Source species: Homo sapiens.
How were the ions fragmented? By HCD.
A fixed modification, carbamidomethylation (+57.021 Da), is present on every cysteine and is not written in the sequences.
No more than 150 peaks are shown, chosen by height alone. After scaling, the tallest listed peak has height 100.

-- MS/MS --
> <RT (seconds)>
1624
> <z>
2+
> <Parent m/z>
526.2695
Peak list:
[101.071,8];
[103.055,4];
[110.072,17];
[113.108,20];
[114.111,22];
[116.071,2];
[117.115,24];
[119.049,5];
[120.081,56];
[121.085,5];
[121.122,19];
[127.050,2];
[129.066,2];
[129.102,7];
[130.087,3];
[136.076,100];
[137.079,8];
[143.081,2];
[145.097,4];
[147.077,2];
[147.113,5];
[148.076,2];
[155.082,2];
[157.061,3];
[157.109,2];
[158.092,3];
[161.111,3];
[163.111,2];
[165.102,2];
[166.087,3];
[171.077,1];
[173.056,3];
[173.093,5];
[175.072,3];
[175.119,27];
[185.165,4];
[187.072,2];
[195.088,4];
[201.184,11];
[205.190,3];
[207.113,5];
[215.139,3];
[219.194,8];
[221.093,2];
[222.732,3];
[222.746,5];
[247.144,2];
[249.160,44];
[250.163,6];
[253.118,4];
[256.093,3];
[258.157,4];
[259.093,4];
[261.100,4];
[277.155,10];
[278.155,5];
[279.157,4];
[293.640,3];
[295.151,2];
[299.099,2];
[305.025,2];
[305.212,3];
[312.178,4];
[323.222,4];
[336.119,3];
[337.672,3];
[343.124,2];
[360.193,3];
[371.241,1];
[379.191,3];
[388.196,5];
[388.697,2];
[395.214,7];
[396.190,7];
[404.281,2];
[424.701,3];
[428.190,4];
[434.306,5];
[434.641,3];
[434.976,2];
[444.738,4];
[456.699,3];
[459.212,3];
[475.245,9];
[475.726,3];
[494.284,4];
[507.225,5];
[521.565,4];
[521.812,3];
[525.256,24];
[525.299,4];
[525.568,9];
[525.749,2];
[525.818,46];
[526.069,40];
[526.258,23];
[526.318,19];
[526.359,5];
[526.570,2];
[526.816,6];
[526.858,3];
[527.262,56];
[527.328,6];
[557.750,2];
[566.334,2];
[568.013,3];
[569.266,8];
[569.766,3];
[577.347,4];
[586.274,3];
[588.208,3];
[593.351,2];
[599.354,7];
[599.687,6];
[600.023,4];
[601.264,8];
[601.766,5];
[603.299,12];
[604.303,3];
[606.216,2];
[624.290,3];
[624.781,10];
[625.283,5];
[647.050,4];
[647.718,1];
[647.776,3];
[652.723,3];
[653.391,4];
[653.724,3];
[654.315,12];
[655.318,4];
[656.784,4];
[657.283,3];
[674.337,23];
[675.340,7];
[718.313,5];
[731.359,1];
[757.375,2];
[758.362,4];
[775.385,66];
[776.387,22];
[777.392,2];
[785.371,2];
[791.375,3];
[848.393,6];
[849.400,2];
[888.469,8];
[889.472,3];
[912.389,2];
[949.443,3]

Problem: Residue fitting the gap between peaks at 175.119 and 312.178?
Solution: Observed 137.059, residue mass 137.059, matched to histidine (H).

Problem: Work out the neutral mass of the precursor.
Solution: Multiplying (m/z − 1.00728) by 2 gives a neutral mass of 1050.524 Da.

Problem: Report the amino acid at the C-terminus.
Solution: R, that is, arginine.

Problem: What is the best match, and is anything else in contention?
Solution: YLTAQYHR (very strong)

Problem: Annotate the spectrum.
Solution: 101.071 -> immonium Q, 110.072 -> immonium H, 136.076 -> immonium Y, 137.079 -> immonium Y isotope, 145.097 -> internal TA-CO, 155.082 -> internal TA-H2O, 157.109 -> y1-H2O, 158.092 -> y1-NH3, 173.093 -> internal TA, 175.119 -> y1, 215.139 -> internal LT, 249.160 -> a2, 250.163 -> a2 isotope, 277.155 -> b2, 293.640 -> y4-NH3²⁺, 295.151 -> y2-NH3, 312.178 -> y2, 337.672 -> y5²⁺, 360.193 -> b3-H2O, 379.191 -> y6-H2O²⁺, 388.196 -> y6²⁺, 388.697 -> y6²⁺ isotope, 444.738 -> y7²⁺, 475.245 -> y3, 586.274 -> y4-NH3, 603.299 -> y4, 604.303 -> y4 isotope, 674.337 -> y5, 675.340 -> y5 isotope, 757.375 -> y6-H2O, 758.362 -> y6-NH3, 775.385 -> y6, 776.387 -> y6 isotope, 777.392 -> y6 2nd isotope, 888.469 -> y7, 889.472 -> y7 isotope

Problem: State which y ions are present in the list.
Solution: y1, y2, y3, y4, y5, y6 and y7.

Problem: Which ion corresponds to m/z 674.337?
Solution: The peak at m/z 674.337 belongs to y5, i.e. the last 5 residues (AQYHR), charge 1+.

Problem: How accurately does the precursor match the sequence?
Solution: Theoretical m/z = 526.2696, thus error = -0.2 ppm.